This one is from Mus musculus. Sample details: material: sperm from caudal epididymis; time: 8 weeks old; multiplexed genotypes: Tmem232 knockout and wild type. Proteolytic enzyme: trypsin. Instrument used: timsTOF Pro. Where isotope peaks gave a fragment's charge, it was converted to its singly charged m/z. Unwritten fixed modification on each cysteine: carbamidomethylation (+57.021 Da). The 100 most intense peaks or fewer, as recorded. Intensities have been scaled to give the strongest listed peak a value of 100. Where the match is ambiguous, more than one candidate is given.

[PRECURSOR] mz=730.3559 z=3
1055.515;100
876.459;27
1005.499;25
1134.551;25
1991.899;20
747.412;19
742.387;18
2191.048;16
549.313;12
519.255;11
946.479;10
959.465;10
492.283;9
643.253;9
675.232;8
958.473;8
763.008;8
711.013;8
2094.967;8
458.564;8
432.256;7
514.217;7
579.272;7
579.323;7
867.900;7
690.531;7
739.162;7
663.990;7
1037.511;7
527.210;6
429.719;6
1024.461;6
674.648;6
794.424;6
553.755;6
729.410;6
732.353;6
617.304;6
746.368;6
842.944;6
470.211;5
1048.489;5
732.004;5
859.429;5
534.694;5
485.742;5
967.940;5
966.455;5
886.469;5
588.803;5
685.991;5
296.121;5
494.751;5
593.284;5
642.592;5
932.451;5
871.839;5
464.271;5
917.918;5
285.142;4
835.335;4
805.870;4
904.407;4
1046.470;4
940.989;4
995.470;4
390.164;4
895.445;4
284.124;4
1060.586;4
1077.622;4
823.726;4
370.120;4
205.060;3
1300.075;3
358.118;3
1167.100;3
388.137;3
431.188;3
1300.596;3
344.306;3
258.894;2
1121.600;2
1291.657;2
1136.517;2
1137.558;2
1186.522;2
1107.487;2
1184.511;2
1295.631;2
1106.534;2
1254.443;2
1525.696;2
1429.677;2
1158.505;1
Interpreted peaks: 432.26 y4, 579.32 y5, 742.39 y6, 958.47 y8, 1055.52 y9, 549.31 b5, 747.41 b7, 876.46 b8, 1005.50 b9, 1134.55 b10, 805.87 b14^2+, 1037.51 y9-H2O, 519.26 y9-H2O^2+, 1525.70 y13-H2O, 859.43 b8-NH3, 388.14 int(EEE), 527.21 int(SEYF)
Possible identities:
#1 HIQIGPTEEEPSEYFVTGR [99%]
Share of listed intensity explained: 42%
Source protein: Synemin (Synm, Q70IV5)
Taxon: Mus musculus